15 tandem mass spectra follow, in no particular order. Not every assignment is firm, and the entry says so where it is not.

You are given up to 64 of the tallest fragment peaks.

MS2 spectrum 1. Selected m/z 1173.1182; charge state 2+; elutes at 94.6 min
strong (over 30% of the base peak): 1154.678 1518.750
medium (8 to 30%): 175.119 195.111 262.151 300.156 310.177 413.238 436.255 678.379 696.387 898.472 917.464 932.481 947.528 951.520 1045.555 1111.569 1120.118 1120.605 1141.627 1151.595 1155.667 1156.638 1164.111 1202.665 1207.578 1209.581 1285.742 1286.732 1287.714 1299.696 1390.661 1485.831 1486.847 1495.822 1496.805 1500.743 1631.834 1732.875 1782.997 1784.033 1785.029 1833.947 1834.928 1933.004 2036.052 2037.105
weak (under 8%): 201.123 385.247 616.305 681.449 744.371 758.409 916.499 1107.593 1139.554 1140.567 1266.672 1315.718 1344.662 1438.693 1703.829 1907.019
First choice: LGEIVTTIPTIGFNVETVEYK and a sodium ion in place of a proton (+21.982 Da), position not fixed by the fragments, 0.40
Observed mass: 2344.222 Da
Explained peaks:
b3+ 300.156
y2+ 310.177
a4+ 385.247
b4+ 413.238
b7-H2O+ 696.387
y16++ 917.464
prec-H2O++ 1164.111
y10+ 1207.578
y13-H2O+ 1500.743
y13+ 1518.750
y14+ 1631.834
y15+ 1732.875
y16+ 1833.947
b18+ 1907.019
y17+ 1933.004
b19+ 2036.052

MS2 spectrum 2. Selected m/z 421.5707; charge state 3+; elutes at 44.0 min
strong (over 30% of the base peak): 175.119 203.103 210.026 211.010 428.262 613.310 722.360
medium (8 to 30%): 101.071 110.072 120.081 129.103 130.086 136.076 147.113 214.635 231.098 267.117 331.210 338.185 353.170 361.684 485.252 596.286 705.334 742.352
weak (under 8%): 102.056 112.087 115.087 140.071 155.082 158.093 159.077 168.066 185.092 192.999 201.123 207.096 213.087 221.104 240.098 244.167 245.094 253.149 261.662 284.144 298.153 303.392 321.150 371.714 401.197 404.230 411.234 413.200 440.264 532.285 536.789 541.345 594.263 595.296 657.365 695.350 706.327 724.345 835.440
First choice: no peptide assigned
Observed mass: 1261.690 Da

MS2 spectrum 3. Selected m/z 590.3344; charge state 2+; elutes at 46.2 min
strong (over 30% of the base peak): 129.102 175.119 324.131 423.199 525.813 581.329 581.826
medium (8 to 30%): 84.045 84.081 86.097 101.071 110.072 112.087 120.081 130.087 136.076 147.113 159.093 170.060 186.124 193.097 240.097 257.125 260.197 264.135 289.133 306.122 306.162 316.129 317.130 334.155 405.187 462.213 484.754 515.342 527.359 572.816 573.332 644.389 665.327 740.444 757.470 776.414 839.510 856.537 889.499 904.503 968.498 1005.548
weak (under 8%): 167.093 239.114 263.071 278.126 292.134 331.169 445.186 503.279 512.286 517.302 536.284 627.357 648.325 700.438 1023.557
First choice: [Carbamidomethyl]-EHVIEALRR, 0.60; or EH[Carbamidomethyl]VIEALRR, 0.15
The site of the modification is ambiguous.
Observed mass: 1178.654 Da
Explained peaks under the best match:
imm(E-H2O) 84.045
imm(L/I) 86.097
imm(H) 110.072
imm(R-NH3) 112.087
y1+ 175.119
b2-H2O+ 306.122
b2+ 324.131
b3-H2O+ 405.187
b3+ 423.199
b8++ 503.279
y4+ 515.342
b4+ 536.284
prec-H2O++ 581.329
prec-NH3++ 581.826
y5-NH3+ 627.357
y5+ 644.389
b5+ 665.327
y6-NH3+ 740.444
y6+ 757.470
y7-NH3+ 839.510
y7+ 856.537
b8+ 1005.548

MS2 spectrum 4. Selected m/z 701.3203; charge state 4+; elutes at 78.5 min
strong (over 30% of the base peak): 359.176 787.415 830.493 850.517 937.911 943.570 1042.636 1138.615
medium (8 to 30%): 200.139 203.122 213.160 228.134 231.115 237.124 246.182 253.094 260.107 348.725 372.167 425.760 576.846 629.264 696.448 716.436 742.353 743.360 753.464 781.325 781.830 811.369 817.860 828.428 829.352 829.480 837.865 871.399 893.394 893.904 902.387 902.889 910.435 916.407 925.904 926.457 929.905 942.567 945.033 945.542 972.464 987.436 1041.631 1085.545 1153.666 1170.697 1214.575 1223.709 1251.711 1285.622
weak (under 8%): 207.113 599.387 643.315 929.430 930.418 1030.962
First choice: AYHEQLSVAEITNAC[Propionamide]FEPANQMVK with a calcium ion in place of two protons (+37.947 Da) (unlocalised), 0.40
Observed mass: 2801.252 Da
Explained peaks:
a2+ 207.113
y2+ 246.182
QMV internal 359.176
b3+ 372.167
b5+ 629.264
b6+ 742.353
y13++ 781.325
y13++ 13C 781.830
y7+ 787.415
b7-H2O+ 811.369
y14-NH3++ 829.352
y14++ 837.865
y15-H2O++ 893.394
y15-H2O++ 13C 893.904
y15++ 902.387
y15++ 13C 902.889
b8-H2O+ 910.435
y16++ 937.911
y17++ 987.436
y18++ 1030.962

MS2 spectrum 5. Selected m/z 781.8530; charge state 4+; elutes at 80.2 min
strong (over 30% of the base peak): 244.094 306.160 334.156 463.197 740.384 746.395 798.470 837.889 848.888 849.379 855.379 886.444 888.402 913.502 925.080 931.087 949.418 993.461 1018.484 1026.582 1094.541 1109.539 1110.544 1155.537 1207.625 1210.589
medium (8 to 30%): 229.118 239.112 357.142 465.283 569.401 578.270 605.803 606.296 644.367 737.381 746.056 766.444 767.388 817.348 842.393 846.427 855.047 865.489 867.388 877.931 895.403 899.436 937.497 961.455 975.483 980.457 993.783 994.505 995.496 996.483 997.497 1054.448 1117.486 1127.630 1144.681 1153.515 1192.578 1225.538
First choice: FWEVISDEHGIDPTGTYHGDSDLQLDR plus a sodium ion in place of a proton (+21.982 Da), site not determined, 0.40
Observed mass: 3123.383 Da
Explained peaks:
a2+ 306.160
b2+ 334.156
b3+ 463.197
y10++ 578.270
y5+ 644.367
y22+++ 817.348
y15++ 837.889
y7+ 846.427
y23+++ 855.047
y23+++ 13C 855.379
y16++ 895.403
y25+++ 931.087
y8+ 961.455
y18++ 980.457
y9+ 1018.484
y10+ 1155.537
y22++ 1225.538

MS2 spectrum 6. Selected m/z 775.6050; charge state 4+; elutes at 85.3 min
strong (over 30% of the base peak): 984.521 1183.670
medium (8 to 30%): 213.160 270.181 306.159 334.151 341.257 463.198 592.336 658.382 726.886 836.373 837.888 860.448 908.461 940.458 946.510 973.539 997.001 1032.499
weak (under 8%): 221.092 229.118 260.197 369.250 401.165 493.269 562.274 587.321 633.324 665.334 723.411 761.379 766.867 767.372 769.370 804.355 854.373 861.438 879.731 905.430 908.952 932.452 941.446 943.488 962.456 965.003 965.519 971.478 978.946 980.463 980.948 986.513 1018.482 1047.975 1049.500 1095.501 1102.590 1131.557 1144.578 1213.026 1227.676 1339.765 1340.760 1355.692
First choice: FWEVISDEHGIDPSGNYVGDSDLQLER + a sodium ion in place of a proton (+21.982 Da) (site open), 0.40
Observed mass: 3098.391 Da
Explained peaks:
a2+ 306.159
b2+ 334.151
b3+ 463.198
b4+ 562.274
y5+ 658.382
y7+ 860.448
y24+++ 879.731
y17-H2O++ 941.446
y18++ 978.946
y9+ 1032.499
y10+ 1131.557
y22++ 1213.026

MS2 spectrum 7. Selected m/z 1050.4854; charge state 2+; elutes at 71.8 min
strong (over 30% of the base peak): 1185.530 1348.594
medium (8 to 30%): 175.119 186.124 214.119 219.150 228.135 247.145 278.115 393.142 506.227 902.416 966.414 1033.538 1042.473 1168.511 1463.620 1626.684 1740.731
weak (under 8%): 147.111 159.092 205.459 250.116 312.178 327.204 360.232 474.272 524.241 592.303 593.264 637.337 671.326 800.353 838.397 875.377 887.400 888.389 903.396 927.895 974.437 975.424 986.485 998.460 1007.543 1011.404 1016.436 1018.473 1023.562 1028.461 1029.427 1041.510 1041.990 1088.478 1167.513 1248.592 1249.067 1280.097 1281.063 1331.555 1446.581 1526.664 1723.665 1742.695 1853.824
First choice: FVINYDYPNSSED[Dehydrated]YVHR, 0.85
Theoretical neutral mass: 2098.9385 Da; Mass error: +8.5 ppm; Explained intensity: 66%; Bond coverage: 12 of 16; Protein match: Probable ATP-dependent RNA helicase DDX17 (DDX17, Q92841); Taxon: Homo sapiens; Observed mass: 2098.956 Da
Explained peaks:
y1+ 175.119
a2+ 219.150
IN internal 228.135
b2+ 247.145
NY internal 278.115
y2+ 312.178
VIN internal 327.204
b3+ 360.232
NYD internal 393.142
b4+ 474.272
INYD internal 506.227
y10++ 593.264
b5+ 637.337
y5+ 671.326
y7+ 887.400
y8+ 974.437
y9+ 1088.478
y10-H2O+ 1167.513
y10-NH3+ 1168.511
y10+ 1185.530
y11-NH3+ 1331.555
y11+ 1348.594
y12-NH3+ 1446.581
y12+ 1463.620
y13+ 1626.684
y14+ 1740.731
y15+ 1853.824

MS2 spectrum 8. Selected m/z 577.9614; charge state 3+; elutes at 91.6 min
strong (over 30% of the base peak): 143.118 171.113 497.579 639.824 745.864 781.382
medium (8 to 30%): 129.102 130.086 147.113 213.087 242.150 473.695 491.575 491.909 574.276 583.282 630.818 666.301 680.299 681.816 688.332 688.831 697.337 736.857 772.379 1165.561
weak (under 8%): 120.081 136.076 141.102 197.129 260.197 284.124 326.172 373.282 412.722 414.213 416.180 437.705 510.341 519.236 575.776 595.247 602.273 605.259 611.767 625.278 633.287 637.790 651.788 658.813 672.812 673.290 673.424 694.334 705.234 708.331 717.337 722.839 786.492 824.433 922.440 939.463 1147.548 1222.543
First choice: GLAPDLPEDLYHLIK, carrying a potassium ion in place of a proton (+37.956 Da) at an undetermined site, 0.90
Protein match: Small ribosomal subunit protein uS15 (RPS13, P62277); Taxon: Homo sapiens; Observed mass: 1730.862 Da
Explained peaks:
y1-H2O+ 129.102
y1-NH3+ 130.086
imm(Y) 136.076
a2+ 143.118
y1+ 147.113
b2+ 171.113
PD internal 213.087
b3+ 242.150
y2+ 260.197
APD internal 284.124
PDL internal 326.172
y3+ 373.282
LYH internal 414.213
y12+++ 497.579
y4+ 510.341
y9-H2O++ 574.276
y9++ 583.282
y10-H2O++ 630.818
y10++ 639.824
b12++ 680.299
y11-H2O++ 688.332
y11-NH3++ 688.831
y11++ 697.337
b13++ 736.857
y12++ 745.864
y13-H2O++ 772.379
y13++ 781.382
y6+ 786.492
y7-NH3+ 922.440
y7+ 939.463
y9-H2O+ 1147.548
y9+ 1165.561
b11+ 1222.543

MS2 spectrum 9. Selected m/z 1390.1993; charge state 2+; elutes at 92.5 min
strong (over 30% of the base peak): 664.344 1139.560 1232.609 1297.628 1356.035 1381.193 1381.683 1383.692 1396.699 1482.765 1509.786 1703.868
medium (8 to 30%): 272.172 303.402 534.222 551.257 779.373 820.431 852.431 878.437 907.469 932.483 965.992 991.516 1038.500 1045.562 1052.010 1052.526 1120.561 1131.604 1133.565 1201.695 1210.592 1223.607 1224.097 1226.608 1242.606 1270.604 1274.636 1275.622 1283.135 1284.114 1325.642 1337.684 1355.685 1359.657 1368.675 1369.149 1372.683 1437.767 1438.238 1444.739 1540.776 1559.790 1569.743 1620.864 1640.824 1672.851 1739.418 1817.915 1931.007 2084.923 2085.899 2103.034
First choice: no peptide assigned
Observed mass: 2778.384 Da

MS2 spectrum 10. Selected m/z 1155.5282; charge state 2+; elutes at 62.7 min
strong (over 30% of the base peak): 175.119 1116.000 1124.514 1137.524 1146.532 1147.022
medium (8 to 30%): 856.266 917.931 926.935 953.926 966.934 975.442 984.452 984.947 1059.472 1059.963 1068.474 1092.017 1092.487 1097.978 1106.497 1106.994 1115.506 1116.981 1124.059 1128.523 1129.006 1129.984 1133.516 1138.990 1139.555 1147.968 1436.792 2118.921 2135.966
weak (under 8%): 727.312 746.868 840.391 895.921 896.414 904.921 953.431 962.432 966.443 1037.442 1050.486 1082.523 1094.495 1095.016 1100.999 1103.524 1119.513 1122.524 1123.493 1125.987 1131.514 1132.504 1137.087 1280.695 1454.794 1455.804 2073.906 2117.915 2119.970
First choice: unknown
Observed mass: 2309.042 Da

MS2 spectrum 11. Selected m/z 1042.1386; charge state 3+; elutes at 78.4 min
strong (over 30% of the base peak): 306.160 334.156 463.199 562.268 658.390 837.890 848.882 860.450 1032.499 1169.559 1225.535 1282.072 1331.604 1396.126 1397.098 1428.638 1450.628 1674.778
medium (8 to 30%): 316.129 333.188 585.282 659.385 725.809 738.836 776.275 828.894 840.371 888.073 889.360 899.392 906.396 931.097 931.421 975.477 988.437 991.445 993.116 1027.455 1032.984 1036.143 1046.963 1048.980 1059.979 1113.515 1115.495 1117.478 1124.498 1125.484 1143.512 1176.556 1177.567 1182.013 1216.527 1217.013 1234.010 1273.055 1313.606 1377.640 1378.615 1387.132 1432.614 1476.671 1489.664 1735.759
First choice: FWEVISDEHGIDPTGSYHGDSDLQLER with a sodium ion in place of a proton (+21.982 Da); the site is not settled, 0.90
Observed mass: 3123.394 Da
Explained peaks:
a2+ 306.160
WE internal 316.129
b2+ 334.156
b3+ 463.199
b4+ 562.268
y10++ 585.282
y5+ 658.390
y13++ 738.836
y15-H2O++ 828.894
y15++ 837.890
y7+ 860.450
y24+++ 888.073
y16++ 906.396
y8+ 975.477
b8-H2O+ 988.437
y18++ 991.445
y26+++ 993.116
y9+ 1032.499
prec-H2O+++ 1036.143
b18++ 1046.963
y19++ 1059.979
y20-H2O++ 1115.495
y20++ 1124.498
b9+ 1143.512
y10+ 1169.559
y21++ 1182.013
y22-H2O++ 1216.527
y22-NH3++ 1217.013
y22++ 1225.535
b22++ 1234.010
y23++ 1282.072
y24++ 1331.604
y25-H2O++ 1387.132
y25++ 1396.126
b12-H2O+ 1432.614
b12+ 1450.628
y13+ 1476.671
y15+ 1674.778

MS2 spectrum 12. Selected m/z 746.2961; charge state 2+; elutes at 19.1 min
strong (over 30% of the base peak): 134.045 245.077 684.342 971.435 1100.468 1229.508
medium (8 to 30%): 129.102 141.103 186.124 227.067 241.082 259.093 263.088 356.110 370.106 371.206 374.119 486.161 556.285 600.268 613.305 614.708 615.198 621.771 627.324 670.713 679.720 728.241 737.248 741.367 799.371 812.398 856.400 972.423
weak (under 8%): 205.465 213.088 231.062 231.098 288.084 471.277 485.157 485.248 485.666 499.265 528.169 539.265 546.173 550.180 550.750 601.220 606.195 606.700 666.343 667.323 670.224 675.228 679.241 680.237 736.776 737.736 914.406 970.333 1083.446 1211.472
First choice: [Carbamidomethyl]-KGQGGAGAGDDEEED, 0.35
Observed mass: 1490.578 Da
Explained peaks:
y1+ 134.045
b1+ 186.124
DD internal 231.062
EE-CO internal 231.098
EE-H2O internal 241.082
y2-H2O+ 245.077
EE internal 259.093
y2+ 263.088
GDD internal 288.084
b3+ 371.206
y3-H2O+ 374.119
b5+ 485.248
b6-NH3+ 539.265
b6+ 556.285
b7+ 613.305
b8-H2O+ 666.343
b8-NH3+ 667.323
b8+ 684.342
b9+ 741.367
b10+ 856.400
b11+ 971.435
b12-NH3+ 1083.446
b12+ 1100.468
b13+ 1229.508

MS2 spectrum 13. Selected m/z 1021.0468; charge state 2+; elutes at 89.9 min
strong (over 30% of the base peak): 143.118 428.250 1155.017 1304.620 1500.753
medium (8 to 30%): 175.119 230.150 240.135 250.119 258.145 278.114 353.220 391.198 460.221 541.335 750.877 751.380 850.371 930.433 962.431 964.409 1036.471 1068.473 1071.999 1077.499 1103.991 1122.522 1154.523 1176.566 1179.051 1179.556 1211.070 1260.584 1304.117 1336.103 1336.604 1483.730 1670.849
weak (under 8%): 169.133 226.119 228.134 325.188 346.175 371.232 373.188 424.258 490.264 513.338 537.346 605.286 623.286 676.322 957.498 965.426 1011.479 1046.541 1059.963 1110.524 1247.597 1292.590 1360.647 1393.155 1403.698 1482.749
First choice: [Carbamidomethyl]-ISLGLPVGAVINC[Propionamide]ADNTGAK, 0.70
Observed mass: 2040.079 Da
Explained peaks:
a1+ 143.118
IN internal 228.134
a2+ 230.150
b2-H2O+ 240.135
b2+ 258.145
PVGA internal 325.188
b3-H2O+ 353.220
b3+ 371.232
PVGAV internal 424.258
b4+ 428.250
y5+ 490.264
a5+ 513.338
b5+ 541.335
y6+ 605.286
y7+ 676.322
y15++ 750.877
y15++ 13C 751.380
y8+ 850.371
y9+ 964.409
y10+ 1077.499
y11+ 1176.566
y12+ 1247.597
y13+ 1304.620
y14+ 1403.698
y15-H2O+ 1482.749
y15-NH3+ 1483.730
y15+ 1500.753
y17+ 1670.849

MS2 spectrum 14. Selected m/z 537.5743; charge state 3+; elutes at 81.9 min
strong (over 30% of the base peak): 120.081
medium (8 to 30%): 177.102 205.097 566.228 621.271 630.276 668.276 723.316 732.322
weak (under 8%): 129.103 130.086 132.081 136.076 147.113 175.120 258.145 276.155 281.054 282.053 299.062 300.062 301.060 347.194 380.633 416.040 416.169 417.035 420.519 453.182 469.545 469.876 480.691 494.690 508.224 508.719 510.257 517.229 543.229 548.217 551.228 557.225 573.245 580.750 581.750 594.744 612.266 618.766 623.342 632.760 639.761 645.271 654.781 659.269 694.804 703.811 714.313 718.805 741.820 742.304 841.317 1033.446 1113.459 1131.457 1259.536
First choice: FGFPEGSVELYAEK + a calcium ion in place of two protons (+37.947 Da) (site open), 0.90
Protein match: Small ribosomal subunit protein uS3 (RPS3, P23396); Taxon: Homo sapiens; Observed mass: 1609.701 Da
Explained peaks:
imm(F) 120.081
y1-H2O+ 129.103
y1-NH3+ 130.086
imm(Y) 136.076
y1+ 147.113
a2+ 177.102
b2+ 205.097
y2-H2O+ 258.145
y2+ 276.155
y3+ 347.194
y11+++ 420.519
y12+++ 469.545
y12+++ 13C 469.876
y9-H2O++ 508.224
y9-NH3++ 508.719
y4+ 510.257
y9++ 517.229
y10++ 581.750
y11-H2O++ 621.271
y5+ 623.342
y11++ 630.276
y12-H2O++ 694.804
y12++ 703.811
y13-H2O++ 723.316
y13++ 732.322
y9+ 1033.446
y11+ 1259.536

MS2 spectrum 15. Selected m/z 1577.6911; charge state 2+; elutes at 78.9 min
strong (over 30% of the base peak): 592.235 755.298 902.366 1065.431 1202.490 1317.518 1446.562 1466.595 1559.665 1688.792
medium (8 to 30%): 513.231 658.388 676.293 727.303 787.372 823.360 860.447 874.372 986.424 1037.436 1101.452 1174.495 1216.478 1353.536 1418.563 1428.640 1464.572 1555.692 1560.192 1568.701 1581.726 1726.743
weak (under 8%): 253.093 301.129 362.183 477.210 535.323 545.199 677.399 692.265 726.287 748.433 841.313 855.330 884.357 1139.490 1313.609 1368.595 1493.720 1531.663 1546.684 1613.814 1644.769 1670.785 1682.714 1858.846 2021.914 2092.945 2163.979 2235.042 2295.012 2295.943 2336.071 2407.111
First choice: FWEVISDEHGIDPTGTYHGDSDLQLER and a calcium ion in place of two protons (+37.947 Da), position not fixed by the fragments, 0.40
Observed mass: 3153.368 Da
Explained peaks:
y5+ 658.388
y14-H2O++ 787.372
y7+ 860.447
y20++ 1139.490
b11+ 1313.609
b12+ 1466.595
prec-H2O++ 1568.701
y15-H2O+ 1670.785
y15+ 1688.792

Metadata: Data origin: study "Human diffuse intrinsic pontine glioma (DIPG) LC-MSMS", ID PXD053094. Species sampled: Homo sapiens. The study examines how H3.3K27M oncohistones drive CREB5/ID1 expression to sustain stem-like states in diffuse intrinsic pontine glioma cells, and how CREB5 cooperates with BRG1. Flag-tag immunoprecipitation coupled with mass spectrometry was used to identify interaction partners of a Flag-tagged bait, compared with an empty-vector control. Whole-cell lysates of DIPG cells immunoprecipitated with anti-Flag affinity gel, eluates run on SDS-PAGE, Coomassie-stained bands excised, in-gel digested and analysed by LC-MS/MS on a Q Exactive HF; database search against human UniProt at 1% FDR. The sample: material: anti-Flag immunoprecipitate from whole-cell lysate; extract: Flag affinity pull-down, SDS-PAGE gel bands. The protein sample was treated with trypsin for digestion. Peptides were fragmented with HCD and the spectra were recorded on Q Exactive HF.